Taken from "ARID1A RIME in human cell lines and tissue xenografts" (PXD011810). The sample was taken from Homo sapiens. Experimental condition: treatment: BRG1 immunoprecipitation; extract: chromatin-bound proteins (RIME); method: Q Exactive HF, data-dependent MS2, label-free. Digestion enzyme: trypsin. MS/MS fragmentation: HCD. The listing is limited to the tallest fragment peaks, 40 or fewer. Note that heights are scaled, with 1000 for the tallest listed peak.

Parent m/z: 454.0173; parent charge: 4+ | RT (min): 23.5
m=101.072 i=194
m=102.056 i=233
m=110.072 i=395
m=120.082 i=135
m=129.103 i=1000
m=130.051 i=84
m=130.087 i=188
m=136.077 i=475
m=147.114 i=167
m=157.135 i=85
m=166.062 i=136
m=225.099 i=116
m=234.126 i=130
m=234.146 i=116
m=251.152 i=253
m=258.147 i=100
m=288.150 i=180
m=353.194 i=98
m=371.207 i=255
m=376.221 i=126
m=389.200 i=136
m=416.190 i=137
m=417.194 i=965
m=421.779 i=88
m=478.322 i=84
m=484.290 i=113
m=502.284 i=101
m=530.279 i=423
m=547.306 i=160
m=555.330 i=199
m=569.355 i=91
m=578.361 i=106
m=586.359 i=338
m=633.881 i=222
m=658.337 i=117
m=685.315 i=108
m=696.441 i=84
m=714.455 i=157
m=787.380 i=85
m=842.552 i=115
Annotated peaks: 101.072 is immonium Q, 102.056 is immonium E, 129.103 is y1-H2O+, 130.087 is y1-NH3+, 147.114 is y1+, 258.147 is y2-NH3+, 288.150 is b2+, 376.221 is y3+, 389.200 is a3+, 417.194 is b3+, 421.779 is y7++, 478.322 is y8++, 502.284 is a4+, 530.279 is b4+, 569.355 is y10-H2O++, 578.361 is y10++, 586.359 is y5+, 633.881 is y11-NH3++, 658.337 is b5+, 696.441 is y6-H2O+, 714.455 is y6+, 787.380 is b6+, 842.552 is y7+
Best hit: RMEIQEAIKKPLTQK
Posterior probability: 0.99
Molecular formula: C79H141N23O23S
Precursor error: +6.0 ppm
Bonds covered: 11 of 14
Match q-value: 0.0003
Source protein: SWI/SNF-related matrix-associated actin-dependent regulator of chromatin subfamily D member 2 (SMARCD2, Q92925)
Residues: 177-191
Neutral mass: 1812.040 Da
Residues the ladder does not order: R1-M2, P11-L12, T13-Q14